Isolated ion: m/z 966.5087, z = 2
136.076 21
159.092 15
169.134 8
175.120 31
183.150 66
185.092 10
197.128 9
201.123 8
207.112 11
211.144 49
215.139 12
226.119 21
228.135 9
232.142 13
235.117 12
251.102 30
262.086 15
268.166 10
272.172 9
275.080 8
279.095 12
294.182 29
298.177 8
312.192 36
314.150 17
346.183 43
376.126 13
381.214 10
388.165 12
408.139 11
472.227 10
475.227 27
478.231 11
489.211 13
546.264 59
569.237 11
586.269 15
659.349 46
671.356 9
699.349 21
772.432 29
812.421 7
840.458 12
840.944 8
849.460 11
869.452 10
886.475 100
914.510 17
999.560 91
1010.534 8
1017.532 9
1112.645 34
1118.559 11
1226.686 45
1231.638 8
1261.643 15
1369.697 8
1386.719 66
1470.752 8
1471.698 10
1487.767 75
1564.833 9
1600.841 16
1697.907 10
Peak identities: 175.120 -> y1 | 183.150 -> int. PL-CO | 185.092 -> int. SP | 197.128 -> int. LT-H2O | 207.112 -> a2 | 211.144 -> int. PL | 215.139 -> int. LT | 228.135 -> int. NL | 232.142 -> y2 | 262.086 -> int. TC[+57.0215] | 275.080 -> int. C[+57.0215]N | 294.182 -> int. PLT-H2O | 298.177 -> int. SPL | 312.192 -> int. PLT | 314.150 -> b3-H2O | 346.183 -> y3 | 376.126 -> int. TC[+57.0215]N | 388.165 -> int. C[+57.0215]NL | 472.227 -> int. PLTC[+57.0215] | 475.227 -> y4 | 489.211 -> int. LTC[+57.0215]N | 546.264 -> y5 | 586.269 -> int. PLTC[+57.0215]N | 659.349 -> y6 | 699.349 -> int. PLTC[+57.0215]NL | 772.432 -> y7 | 840.458 -> y15-H2O++ | 840.944 -> y15-NH3++ | 849.460 -> y15++ | 869.452 -> y8-NH3 | 886.475 -> y8 | 999.560 -> y9 | 1112.645 -> y10 | 1226.686 -> y11 | 1470.752 -> y13-NH3 | 1487.767 -> y13 | 1600.841 -> y14 | 1697.907 -> y15
Match: FSPLTC[+57.0215]NLINLLAENGR
Reliability: near certain
Modified residues: carbamidomethylation on C6
Chemical formula: C84H138N24O26S
Theoretical neutral mass: 1930.9935 Da
Precursor mass error: +4.8 ppm
Share of listed intensity explained: 74%
Source protein: ATP synthase peripheral stalk subunit OSCP, mitochondrial (ATP5PO, A0ABI7YNG7)
Residues: 101-117
Observed mass: 1931.003 Da
Residues whose order the peaks leave open: F1-S2, T5-C6

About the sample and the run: The sample material stems from Felis catus. Recorded for this sample: material: brain tissue; health: healthy. The protease here was trypsin. Fragmentation: HCD; instrument: Q Exactive HF.